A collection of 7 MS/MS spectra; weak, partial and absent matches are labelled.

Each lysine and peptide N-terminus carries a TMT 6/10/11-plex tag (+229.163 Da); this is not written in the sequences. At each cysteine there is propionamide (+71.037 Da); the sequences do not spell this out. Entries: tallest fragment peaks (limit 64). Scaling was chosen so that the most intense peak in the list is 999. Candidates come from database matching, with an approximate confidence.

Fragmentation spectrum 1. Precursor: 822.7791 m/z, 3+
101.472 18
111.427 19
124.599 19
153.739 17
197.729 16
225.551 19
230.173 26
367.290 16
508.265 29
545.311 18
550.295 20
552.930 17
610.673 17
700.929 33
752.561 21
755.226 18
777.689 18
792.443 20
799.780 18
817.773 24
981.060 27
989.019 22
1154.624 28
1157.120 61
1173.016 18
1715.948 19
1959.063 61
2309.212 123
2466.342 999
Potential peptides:
#1 FIAAQGPKEETVNDFWR 45%
Ions assigned: b14 (1959.063) | b9++ (700.929) | y3 (508.265) | y15++ (989.019)

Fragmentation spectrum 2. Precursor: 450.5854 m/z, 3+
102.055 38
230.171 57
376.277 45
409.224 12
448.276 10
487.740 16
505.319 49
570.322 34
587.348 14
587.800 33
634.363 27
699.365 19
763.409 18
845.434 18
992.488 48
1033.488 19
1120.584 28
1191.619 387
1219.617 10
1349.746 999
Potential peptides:
#1 GSGREEEK 90%
Molecular formula: C50[13C]8H98N14[15N]2O20
Protein match: Neurofilament medium polypeptide (Nefm, P08553)
Order not shown by the fragments: G1-R4
Ions assigned: p (1349.746) | intact tag (230.171) | y2 (505.319) | y1 (376.277) | E immonium (102.055) | b4-NH3 (570.322) | y3 (634.363) | b5-NH3 (699.365) | b6 (845.434) | y4 (763.409) | b7++ (487.740) | b4 (587.348)

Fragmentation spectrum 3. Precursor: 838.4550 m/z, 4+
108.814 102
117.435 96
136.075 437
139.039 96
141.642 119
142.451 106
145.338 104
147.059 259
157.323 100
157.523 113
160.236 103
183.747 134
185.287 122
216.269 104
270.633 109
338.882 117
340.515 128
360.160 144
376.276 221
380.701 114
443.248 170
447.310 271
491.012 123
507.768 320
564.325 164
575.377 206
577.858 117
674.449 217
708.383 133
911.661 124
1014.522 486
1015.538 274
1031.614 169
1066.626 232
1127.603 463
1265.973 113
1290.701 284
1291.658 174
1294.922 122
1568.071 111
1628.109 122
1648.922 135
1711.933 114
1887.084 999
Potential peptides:
#1 EAILNDEIYCPPETAVLLASYAVQAK 90%
Molecular formula: C146[13C]8H246N32[15N]2O46S
Protein match: Radixin (Rdx, P26043)
Order not shown by the fragments: E1-E7, P11-L18, A19-A22
Ions assigned: y16 (1887.084) | b7 (1014.522) | b8 (1127.603) | Y immonium (136.075) | b9 (1290.701) | y2 (447.310) | y8 (1066.626) | y1 (376.276) | y4 (674.449) | y3 (575.377)

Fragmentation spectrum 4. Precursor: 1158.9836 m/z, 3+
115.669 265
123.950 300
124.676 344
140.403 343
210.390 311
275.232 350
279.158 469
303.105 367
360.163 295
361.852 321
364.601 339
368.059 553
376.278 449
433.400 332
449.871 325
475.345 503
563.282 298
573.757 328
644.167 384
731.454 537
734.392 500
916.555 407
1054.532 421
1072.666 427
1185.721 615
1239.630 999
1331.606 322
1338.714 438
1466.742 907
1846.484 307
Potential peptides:
#1 AHVTLGCAADVQPVQTGLDLLDILQQVK 90%
Molecular formula: C148[13C]8H262N38[15N]2O46S
Protein match: 2',3'-cyclic-nucleotide 3'-phosphodiesterase (Cnp, P16330)
Order not shown by the fragments: A1-D10, P13-L20, D22-L24
Ions assigned: b10 (1239.630) | b12 (1466.742) | y8 (1185.721) | y4 (731.454) | y2 (475.345) | y1 (376.278) | b11 (1338.714) | y7 (1072.666)

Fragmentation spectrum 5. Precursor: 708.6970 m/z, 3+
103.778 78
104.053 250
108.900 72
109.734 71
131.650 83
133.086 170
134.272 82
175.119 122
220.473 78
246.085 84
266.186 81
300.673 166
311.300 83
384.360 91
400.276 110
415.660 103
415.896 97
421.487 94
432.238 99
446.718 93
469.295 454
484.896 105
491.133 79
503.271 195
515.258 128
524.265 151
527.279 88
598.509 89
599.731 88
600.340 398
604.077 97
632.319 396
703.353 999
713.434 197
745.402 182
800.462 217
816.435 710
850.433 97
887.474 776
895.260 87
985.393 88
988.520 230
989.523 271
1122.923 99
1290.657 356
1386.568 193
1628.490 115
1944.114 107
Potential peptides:
#1 AVCM[+15.9949]LSNTTAIAEAWAR 99%
Molecular formula: C88[13C]4H151N24[15N]O28S2
Order not shown by the fragments: A1-V2, C3-L5, S6-T8, W15-A16
Ions assigned: y6 (703.353) | y8 (887.474) | y7 (816.435) | y5 (632.319) | y12 (1290.657) | y9 isotope (989.523) | M immonium (104.053) | y9 (988.520) | y4 (503.271) | y1 (175.119) | b2 (400.276) | y3 (432.238)

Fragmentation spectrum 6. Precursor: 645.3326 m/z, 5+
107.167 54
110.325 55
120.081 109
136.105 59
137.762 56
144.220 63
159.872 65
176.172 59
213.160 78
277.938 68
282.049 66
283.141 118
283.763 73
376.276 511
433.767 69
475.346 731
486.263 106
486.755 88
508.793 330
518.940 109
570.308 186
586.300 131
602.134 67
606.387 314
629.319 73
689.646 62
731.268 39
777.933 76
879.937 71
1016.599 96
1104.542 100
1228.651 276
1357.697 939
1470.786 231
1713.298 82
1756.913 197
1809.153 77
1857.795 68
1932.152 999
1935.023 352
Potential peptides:
#1 AYHEQLSVAEITNACFEPANQMVK 90%
Molecular formula: C136[13C]8H226N34[15N]2O43S2
Order not shown by the fragments: A1-L6, S7-A9, T12-A14, C15-E17, P18-Q21
Ions assigned: b10 (1357.697) | y2 (475.346) | y1 (376.276) | y7++ (508.793) | y3 (606.387) | b9 (1228.651) | b11 (1470.786) | b14 (1756.913) | b8-H2O++ (570.308) | internal-PAN (283.141) | F immonium (120.081) | b6++ (486.263)

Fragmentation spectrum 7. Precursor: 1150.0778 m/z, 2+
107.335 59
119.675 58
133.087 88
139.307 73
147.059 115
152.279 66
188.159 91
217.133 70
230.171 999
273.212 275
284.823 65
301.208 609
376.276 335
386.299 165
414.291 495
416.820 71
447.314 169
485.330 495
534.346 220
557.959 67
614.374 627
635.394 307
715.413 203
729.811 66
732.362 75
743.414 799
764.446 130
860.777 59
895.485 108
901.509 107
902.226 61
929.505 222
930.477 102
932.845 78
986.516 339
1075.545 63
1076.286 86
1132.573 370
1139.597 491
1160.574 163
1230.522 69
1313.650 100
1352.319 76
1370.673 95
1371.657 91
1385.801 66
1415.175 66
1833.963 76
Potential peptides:
#1 ALAEEWGCPFMETSAK 99%
Molecular formula: C97[13C]8H161N21[15N]2O30S2
Protein match: Ras-related protein Rap-2a (Rap2a, Q80ZJ1)
Order not shown by the fragments: P9-F10
Ions assigned: intact tag (230.171) | b5 (743.414) | b4 (614.374) | b1 (301.208) | b2 (414.291) | b3 (485.330) | y8 (1139.597) | a8 (1132.573) | b7 (986.516) | y1 (376.276) | y4 (635.394) | a1 (273.212) | b6 (929.505) | y3 (534.346) | y2 (447.314) | a2 (386.299) | b8 (1160.574) | y5 (764.446) | y6 (895.485) | y9 (1313.650) | y10 (1370.673)

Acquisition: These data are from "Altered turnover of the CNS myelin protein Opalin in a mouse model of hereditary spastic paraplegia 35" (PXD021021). The material is from Mus musculus. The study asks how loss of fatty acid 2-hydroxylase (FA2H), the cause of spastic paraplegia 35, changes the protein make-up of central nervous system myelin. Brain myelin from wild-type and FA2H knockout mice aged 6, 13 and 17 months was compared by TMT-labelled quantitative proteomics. The sample was digested using trypsin. MS used: LTQ Orbitrap Velos. Multiply charged fragments may be listed at their singly charged m/z, since the data were charge-deconvoluted.